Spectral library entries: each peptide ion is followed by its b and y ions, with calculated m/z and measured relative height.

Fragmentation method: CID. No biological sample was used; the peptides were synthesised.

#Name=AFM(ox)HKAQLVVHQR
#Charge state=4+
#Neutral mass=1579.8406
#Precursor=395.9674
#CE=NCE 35
147.417  8.1 <y3+++>; 152.092  0.3 <y2++>; 175.119  5.9 <y1+>; 180.440  0.3 <y4+++>; 211.106  1.0 <b5+++>
213.463  2.4 <y5+++>; 219.113  16.2 <b2+>; 220.622  20.7 <y3++>; 251.157  1.2 <y6+++>; 252.107  0.3 <b4++>
270.156  9.1 <y4++>; 277.471  0.5 <b7+++>; 303.178  21.7 <y2+>; 315.165  2.9 <b8+++>; 316.155  5.4 <b5++>
317.523  8.7 <y8+++>; 319.690  2.8 <y5++>; 348.188  5.2 <b9+++>; 351.673  6.4 <b6++>; 360.221  16.0 <y9+++>
366.148  4.7 <b3+>; 376.232  15.6 <y6++>; 405.907  29.0 <y10+++>; 415.703  1.5 <b7++>; 426.897  14.0 <b11+++>
440.236  30.8 <y3+>; 440.262  30.8 <y7++>; 454.919  100.0 <y11+++>; 469.584  4.3 <b12+++>; 472.245  11.9 <b8++>
475.780  19.2 <y8++>; 503.207  3.7 <b4+>; 503.942  64.1 <y12+++>; 521.779  16.7 <b9++>; 539.305  23.6 <y4+>
571.313  6.3 <b10++>; 608.357  5.6 <y10++>; 631.302  1.8 <b5+>; 638.373  6.1 <y5+>; 702.339  0.6 <b6+>
751.457  2.0 <y6+>; 755.409  3.5 <y12++>; 830.398  0.3 <b7+>; 879.516  0.8 <y7+>; 943.482  0.1 <b8+>
//

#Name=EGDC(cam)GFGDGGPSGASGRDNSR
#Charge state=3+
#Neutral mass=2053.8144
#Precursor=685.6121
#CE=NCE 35
246.114  0.1 <y4++>; 262.151  0.2 <y2+>; 302.098  0.9 <b3+>; 324.165  0.3 <y5++>; 352.675  5.5 <y6++>
376.194  4.1 <y3+>; 396.191  7.5 <y7++>; 431.710  2.3 <y8++>; 460.221  9.6 <y9++>; 462.129  1.1 <b4+>
491.221  1.3 <y4+>; 503.737  1.2 <y10++>; 519.150  1.8 <b5+>; 552.263  18.0 <y11++>; 580.774  14.0 <y12++>
609.284  57.3 <y13++>; 647.322  0.6 <y5+>; 666.219  5.2 <b6+>; 666.798  25.1 <y14++>; 695.309  100.0 <y15++>
704.343  0.1 <y6+>; 723.240  0.5 <b7+>; 768.843  37.2 <y16++>; 782.808  0.1 <b17++>; 791.375  0.1 <y7+>
797.354  57.7 <y17++>; 838.267  2.6 <b8+>; 840.321  0.8 <b18++>; 877.369  12.1 <y18++>; 895.289  0.5 <b9+>
897.343  0.1 <b19++>; 919.434  0.1 <y9+>; 934.882  3.6 <y19++>; 940.859  0.1 <b20++>; 952.310  0.4 <b10+>
1136.395  0.1 <b12+>; 1193.416  0.2 <b13+>; 1217.562  0.1 <y13+>; 1264.453  0.1 <b14+>; 1408.507  0.1 <b16+>
//

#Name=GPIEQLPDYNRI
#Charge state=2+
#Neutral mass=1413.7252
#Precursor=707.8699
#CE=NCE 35
268.166  2.0 <b3+>; 288.203  1.4 <y2+>; 389.198  0.8 <y6++>; 397.208  5.2 <b4+>; 402.246  3.8 <y3+>
445.740  0.4 <y7++>; 525.267  5.2 <b5+>; 565.309  7.9 <y4+>; 574.291  0.6 <y9++>; 630.833  0.6 <y10++>
638.351  30.5 <b6+>; 642.323  10.8 <b11++>; 679.359  0.9 <y11++>; 680.336  3.1 <y5+>; 735.404  1.0 <b7+>
777.389  100.0 <y6+>; 850.430  2.8 <b8+>; 890.473  22.5 <y7+>; 1013.494  2.0 <b9+>; 1018.532  11.1 <y8+>
1127.537  0.9 <b10+>; 1147.574  8.7 <y9+>; 1260.658  1.2 <y10+>; 1283.638  0.1 <b11+>
//

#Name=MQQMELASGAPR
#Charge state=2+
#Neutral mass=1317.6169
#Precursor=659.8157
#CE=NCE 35
260.106  30.3 <b2+>; 272.172  64.2 <y2+>; 343.209  20.7 <y3+>; 388.165  24.1 <b3+>; 400.230  57.7 <y4+>
487.262  93.3 <y5+>; 519.205  17.7 <b4+>; 530.266  13.6 <y10++>; 558.299  59.3 <y6+>; 594.296  14.7 <y11++>
648.248  21.8 <b5+>; 671.383  47.9 <y7+>; 761.332  32.9 <b6+>; 800.426  42.9 <y8+>; 832.369  50.7 <b7+>
919.401  31.6 <b8+>; 931.467  59.1 <y9+>; 976.423  13.2 <b9+>; 1047.460  79.4 <b10+>; 1059.525  100.0 <y10+>
1144.513  1.8 <b11+>; 1187.584  1.6 <y11+>
//

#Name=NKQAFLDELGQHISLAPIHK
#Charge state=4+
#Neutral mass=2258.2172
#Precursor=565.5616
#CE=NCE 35
165.441  0.1 <y4+++>; 186.106  0.6 <b3++>; 199.132  0.9 <y3++>; 226.815  1.6 <y6+++>; 243.145  3.7 <b2+>
247.658  2.8 <y4++>; 255.825  0.3 <y7+++>; 283.176  1.6 <y5++>; 284.172  2.4 <y2+>; 293.520  0.1 <y8+++>
295.158  5.5 <b5++>; 339.206  1.8 <y9+++>; 351.700  8.7 <b6++>; 371.204  2.4 <b3+>; 381.893  0.3 <y10+++>
383.235  1.8 <y7++>; 397.256  6.1 <y3+>; 400.900  3.0 <y11+++>; 409.214  14.3 <b7++>; 438.594  12.4 <y12+++>
439.777  3.1 <y8++>; 442.241  12.3 <b4+>; 461.233  3.2 <b12+++>; 473.735  16.9 <b8++>; 481.609  7.6 <y13+++>
494.309  23.9 <y4+>; 498.928  2.3 <b13+++>; 508.306  14.0 <y9++>; 519.951  38.2 <y14+++>; 527.939  10.8 <b14+++>
530.277  27.9 <b9++>; 557.646  16.0 <y15+++>; 558.788  7.9 <b10++>; 572.335  6.3 <y10++>; 589.309  28.7 <b5+>
589.313  28.7 <b16+++>; 600.846  100.0 <y11++>; 606.668  7.7 <y16+++>; 622.817  1.5 <b11++>; 630.348  2.9 <y17+++>
657.388  34.5 <y12++>; 659.358  5.1 <b18+++>; 673.034  8.3 <y18+++>; 678.430  6.0 <y6+>; 691.347  7.2 <b12++>
702.393  16.2 <b6+>; 705.044  9.4 <b19+++>; 721.909  47.3 <y13++>; 747.889  3.9 <b13++>; 765.462  10.4 <y7+>
779.423  98.7 <y14++>; 791.405  8.3 <b14++>; 817.420  8.9 <b7+>; 835.965  23.7 <y15++>; 847.947  10.6 <b15++>
878.546  2.2 <y8+>; 883.465  5.0 <b16++>; 909.499  0.3 <y16++>; 945.018  0.4 <y17++>; 946.463  13.3 <b8+>
988.534  0.4 <b18++>; 1015.605  0.2 <y9+>; 1057.063  0.2 <b19++>; 1059.547  0.3 <b9+>; 1073.094  0.1 <y19++>
1116.568  0.2 <b10+>; 1381.686  0.1 <b12+>
//

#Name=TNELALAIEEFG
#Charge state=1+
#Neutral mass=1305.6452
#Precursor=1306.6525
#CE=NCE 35
458.225  0.4 <b4+>; 481.193  0.2 <y4+>; 529.262  1.0 <b5+>; 594.277  0.5 <y5+>; 642.346  2.5 <b6+>
665.314  1.5 <y6+>; 713.383  9.5 <b7+>; 778.398  2.7 <y7+>; 826.467  16.3 <b8+>; 849.435  1.4 <y8+>
955.509  14.5 <b9+>; 962.519  1.0 <y9+>; 1084.552  43.3 <b10+>; 1091.562  0.6 <y10+>; 1205.605  0.5 <y11+>
1231.620  100.0 <b11+>
//

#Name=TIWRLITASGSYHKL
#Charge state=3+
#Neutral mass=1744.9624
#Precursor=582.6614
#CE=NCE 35
199.132  3.3 <y3++>; 215.139  8.4 <b2+>; 260.197  7.1 <y2+>; 279.163  5.1 <b4++>; 280.663  2.1 <y4++>
324.179  2.4 <y5++>; 335.705  3.5 <b5++>; 352.690  4.4 <y6++>; 392.247  8.8 <b6++>; 396.206  18.0 <y7++>
397.256  11.3 <y3+>; 401.218  4.6 <b3+>; 431.725  11.4 <y8++>; 478.290  7.5 <b8++>; 482.248  32.5 <y9++>
538.790  84.0 <y10++>; 550.317  54.2 <b10++>; 557.319  16.1 <b4+>; 560.319  71.9 <y4+>; 593.833  3.4 <b11++>
595.332  13.1 <y11++>; 647.351  9.7 <y5+>; 670.404  22.2 <b5+>; 673.383  5.7 <y12++>; 675.364  7.5 <b12++>
704.373  25.3 <y6+>; 743.894  25.3 <b13++>; 766.423  100.0 <y13++>; 783.488  18.2 <b6+>; 791.405  28.4 <y7+>
807.941  63.1 <b14++>; 862.442  14.4 <y8+>; 884.535  8.1 <b7+>; 955.572  9.4 <b8+>; 963.489  20.7 <y9+>
1042.604  0.9 <b9+>; 1076.573  1.3 <y10+>; 1099.626  0.8 <b10+>; 1186.658  0.8 <b11+>; 1349.721  0.3 <b12+>
//

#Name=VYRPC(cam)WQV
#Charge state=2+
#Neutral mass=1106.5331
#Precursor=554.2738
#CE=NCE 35
246.145  2.1 <y2+>; 263.139  2.3 <b2+>; 419.240  26.6 <b3+>; 423.208  2.4 <y6++>; 431.705  3.9 <b6++>
432.224  4.0 <y3+>; 495.734  100.0 <b7++>; 504.740  4.9 <y7++>; 516.293  4.0 <b4+>; 592.255  0.4 <y4+>
676.324  5.8 <b5+>; 689.308  22.4 <y5+>; 845.409  7.1 <y6+>; 862.403  11.4 <b6+>; 990.461  4.8 <b7+>
1008.472  0.5 <y7+>
//

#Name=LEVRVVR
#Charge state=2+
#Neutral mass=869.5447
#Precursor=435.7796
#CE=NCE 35
175.119  6.2 <y1+>; 243.134  3.3 <b2+>; 265.182  0.7 <y4++>; 274.187  0.9 <y2+>; 314.716  100.0 <y5++>
342.202  0.2 <b3+>; 348.724  0.3 <b6++>; 373.256  3.0 <y3+>; 379.238  0.8 <y6++>; 498.303  1.4 <b4+>
529.357  0.2 <y4+>; 597.372  1.9 <b5+>; 628.425  0.5 <y5+>; 696.440  9.0 <b6+>; 757.468  0.1 <y6+>
//

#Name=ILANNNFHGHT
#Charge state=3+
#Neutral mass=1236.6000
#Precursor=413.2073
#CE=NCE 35
120.066  0.9 <y1+>; 129.066  0.6 <y2++>; 226.106  0.4 <y4++>; 227.175  14.6 <b2+>; 257.124  0.4 <y2+>
298.213  1.7 <b3+>; 299.640  1.2 <y5++>; 314.146  1.1 <y3+>; 356.662  2.9 <y6++>; 413.683  0.1 <y7++>
451.205  1.4 <y4+>; 462.738  1.0 <b8++>; 470.705  4.4 <y8++>; 491.249  0.3 <b9++>; 506.223  100.0 <y9++>
526.298  0.3 <b5+>; 559.778  3.4 <b10++>; 562.765  25.1 <y10++>; 598.273  0.6 <y5+>; 640.341  0.9 <b6+>
712.316  1.2 <y6+>; 787.410  0.1 <b7+>; 826.359  0.3 <y7+>; 940.402  0.1 <y8+>
//

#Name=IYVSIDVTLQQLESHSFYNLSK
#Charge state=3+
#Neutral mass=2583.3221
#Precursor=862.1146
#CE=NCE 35
277.155  6.0 <b2+>; 347.229  0.3 <y3+>; 376.223  4.3 <b3+>; 386.205  0.7 <y6++>; 461.272  1.7 <y4+>
463.255  3.8 <b4+>; 498.251  2.4 <y8++>; 576.339  6.1 <b5+>; 606.288  2.6 <y10++>; 624.335  0.9 <y5+>
662.830  2.6 <y11++>; 691.366  4.1 <b6+>; 726.859  2.6 <y12++>; 771.404  5.2 <y6+>; 790.435  6.3 <b7+>
847.431  9.2 <y14++>; 897.955  13.3 <y15++>; 907.470  1.6 <b16++>; 947.489  9.9 <y16++>; 995.495  1.5 <y8+>
1004.566  1.5 <b9+>; 1005.002  100.0 <y17++>; 1061.544  44.8 <y18++>; 1062.536  17.2 <b18++>; 1082.526  6.8 <y9+>
1105.060  80.7 <y19++>; 1154.595  97.5 <y20++>; 1211.569  2.0 <y10+>; 1219.616  2.0 <b21++>; 1236.126  8.5 <y21++>
1260.683  0.8 <b11+>; 1324.653  0.9 <y11+>; 1373.767  1.6 <b12+>; 1580.770  0.3 <y13+>; 1589.842  0.3 <b14+>
//

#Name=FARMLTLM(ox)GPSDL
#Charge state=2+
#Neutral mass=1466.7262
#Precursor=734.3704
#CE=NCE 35
219.113  0.2 <b2+>; 247.129  0.9 <y2+>; 334.161  1.0 <y3+>; 360.697  0.2 <b6++>; 375.214  10.2 <b3+>
417.239  0.5 <b7++>; 431.214  13.7 <y4+>; 488.235  50.7 <y5+>; 506.254  9.4 <b4+>; 519.267  0.9 <b9++>
567.794  3.4 <b10++>; 611.310  9.2 <b11++>; 619.338  78.7 <b5+>; 625.318  7.3 <y11++>; 635.271  50.3 <y6+>
668.823  62.2 <b12++>; 720.386  31.4 <b6+>; 748.355  23.6 <y7+>; 833.470  73.6 <b7+>; 849.402  50.8 <y8+>
962.486  9.5 <y9+>; 980.506  100.0 <b8+>; 1037.527  26.2 <b9+>; 1093.527  8.7 <y10+>; 1134.580  0.4 <b10+>
1221.612  3.0 <b11+>; 1249.628  2.7 <y11+>; 1320.665  0.4 <y12+>; 1336.639  1.3 <b12+>
//

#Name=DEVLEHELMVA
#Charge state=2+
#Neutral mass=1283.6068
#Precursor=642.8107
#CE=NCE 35
189.123  1.8 <y2+>; 245.077  1.1 <b2+>; 320.164  2.9 <y3+>; 344.145  1.2 <b3+>; 350.178  0.2 <y6++>
362.169  0.2 <b6++>; 414.700  0.3 <y7++>; 426.690  0.5 <b7++>; 433.248  0.3 <y4+>; 457.229  0.7 <b4+>
471.242  0.3 <y8++>; 483.232  1.6 <b8++>; 520.776  0.8 <y9++>; 562.291  1.6 <y5+>; 586.272  2.3 <b5+>
598.287  100.0 <b10++>; 699.349  1.0 <y6+>; 723.331  1.1 <b6+>; 828.392  1.5 <y7+>; 852.373  2.0 <b7+>
941.476  1.4 <y8+>; 965.457  13.8 <b8+>; 1040.544  0.8 <y9+>; 1096.498  42.2 <b9+>; 1169.587  0.1 <y10+>
1195.566  0.6 <b10+>
//